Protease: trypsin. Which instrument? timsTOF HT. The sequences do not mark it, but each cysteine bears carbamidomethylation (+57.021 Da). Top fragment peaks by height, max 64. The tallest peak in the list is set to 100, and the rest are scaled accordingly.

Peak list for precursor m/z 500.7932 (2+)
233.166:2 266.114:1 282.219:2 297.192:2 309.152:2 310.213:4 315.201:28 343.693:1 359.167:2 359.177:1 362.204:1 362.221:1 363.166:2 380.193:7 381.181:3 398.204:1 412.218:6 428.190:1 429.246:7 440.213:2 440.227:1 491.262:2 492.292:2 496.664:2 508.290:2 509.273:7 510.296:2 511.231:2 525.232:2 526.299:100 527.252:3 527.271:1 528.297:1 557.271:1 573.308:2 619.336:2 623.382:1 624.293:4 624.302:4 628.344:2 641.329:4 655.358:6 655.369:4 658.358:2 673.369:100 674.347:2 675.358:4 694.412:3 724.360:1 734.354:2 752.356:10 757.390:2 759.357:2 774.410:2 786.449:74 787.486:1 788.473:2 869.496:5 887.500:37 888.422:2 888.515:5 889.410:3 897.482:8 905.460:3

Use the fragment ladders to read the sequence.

Precursor m/z 500.7932, charge 2+, neutral mass 999.572 Da.

Start at 19.018 (water plus a proton) and follow the y series from the C-terminus:
y? 315.201: +296.183 = unidentified residues
y? 429.246: +114.045 = N
y? 526.299: +97.053 = P
y? 673.369: +147.070 = F
y? 786.449: +113.080 = L/I
y? 887.500: +101.051 = T
Final y -> MH+: 113.08 = L/I

Partial sequence: LTLFPN[296.183]. Mass does not tell L from I, so L stands for either.

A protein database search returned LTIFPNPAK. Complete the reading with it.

PAK accounts for the 296.183 gap (calc. 296.185).
Whole peptide: calculated 999.575 Da, measured 999.572.

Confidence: firm
Fragment assignments: y3 (315.201), y4 (429.246), y5 (526.299), y6 (673.369), y7 (786.449), y8 (887.500), y3-H2O (297.192), y4-NH3 (412.218), y5-NH3 (509.273), y8-H2O (869.496), b3-H2O (310.213), int(PNPA) (380.193)